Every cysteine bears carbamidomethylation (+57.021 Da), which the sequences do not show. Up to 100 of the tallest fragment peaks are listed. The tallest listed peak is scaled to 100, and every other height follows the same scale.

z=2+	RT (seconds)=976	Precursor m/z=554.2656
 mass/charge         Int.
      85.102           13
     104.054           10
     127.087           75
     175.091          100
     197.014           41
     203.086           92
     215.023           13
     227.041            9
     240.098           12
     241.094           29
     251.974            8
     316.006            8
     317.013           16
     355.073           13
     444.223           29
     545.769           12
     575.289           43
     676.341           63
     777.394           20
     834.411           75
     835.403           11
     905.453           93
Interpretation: AMAGTTGNASAR
Certainty: 90%
Lower-ranked matches: -
PTMs: none; Calculated mass: 1106.5139 Da; Intensity explained: 67%; Backbone bonds with an ion: 5 of 11; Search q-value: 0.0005
Annotation: 104.054 is immonium M | 175.091 is a2 | 203.086 is b2 | 444.223 is y10-H2O++ | 575.289 is y6 | 676.341 is y7 | 777.394 is y8 | 834.411 is y9 | 905.453 is y10

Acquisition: Enzyme used for proteolysis: trypsin. The peptides were measured on Q Exactive.